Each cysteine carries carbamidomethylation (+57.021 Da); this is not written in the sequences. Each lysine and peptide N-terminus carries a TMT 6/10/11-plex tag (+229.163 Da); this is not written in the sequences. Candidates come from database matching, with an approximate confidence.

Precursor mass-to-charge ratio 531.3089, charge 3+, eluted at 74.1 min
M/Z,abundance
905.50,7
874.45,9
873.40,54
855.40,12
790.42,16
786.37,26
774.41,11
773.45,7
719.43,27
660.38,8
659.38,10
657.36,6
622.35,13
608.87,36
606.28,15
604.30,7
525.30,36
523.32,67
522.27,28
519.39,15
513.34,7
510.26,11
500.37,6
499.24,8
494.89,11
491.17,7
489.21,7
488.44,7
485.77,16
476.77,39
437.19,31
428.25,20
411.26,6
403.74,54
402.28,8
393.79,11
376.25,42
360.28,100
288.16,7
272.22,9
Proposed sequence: VQEAESPVFK
Confidence: near certain
Elemental formula: C67[13C]8H120N14[15N]2O21 | Calculated mass: 1590.9023 Da | Share of listed intensity explained: 75% | Bonds covered: 6 of 9 | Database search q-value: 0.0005 | Species: Homo sapiens | Observed mass: 1590.905 Da | Residues the ladder does not order: V1-A4
Ion assignments:
360.28,y_4++
376.25,y_1
393.79,b_5++
403.74,y_5++
428.25,b_6-H2O++
437.19,b_6++
476.77,b_7-H2O++
485.77,b_7++
494.89,y_7-H2O++
523.32,y_2
525.30,prec-H2O+++
604.30,y_3-H2O
608.87,b_9++
622.35,y_3
657.36,b_4
719.43,y_4
786.37,b_5
855.40,b_6-H2O
873.40,b_6
874.45,b_6 13C

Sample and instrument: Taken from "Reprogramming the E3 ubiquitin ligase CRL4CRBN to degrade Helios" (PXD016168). Source species: Homo sapiens. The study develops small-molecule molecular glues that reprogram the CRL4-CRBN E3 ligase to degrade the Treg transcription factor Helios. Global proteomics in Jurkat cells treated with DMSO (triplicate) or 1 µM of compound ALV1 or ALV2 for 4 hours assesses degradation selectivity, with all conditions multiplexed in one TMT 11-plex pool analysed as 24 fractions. Conditions of this sample: run type: fraction series; strain: Jurkat; material: cells; health: T-cell acute lymphoblastic leukemia cell line; time: 4 hours; tmt channels: vehicle (DMSO) x3, ALV1 1 µM, ALV2 1 µM; fraction: 2. The proteins had been digested by trypsin. Spectra were acquired by CID fragmentation; the instrument was Orbitrap Fusion Lumos. Fragment m/z values are accurate only to about 0.5.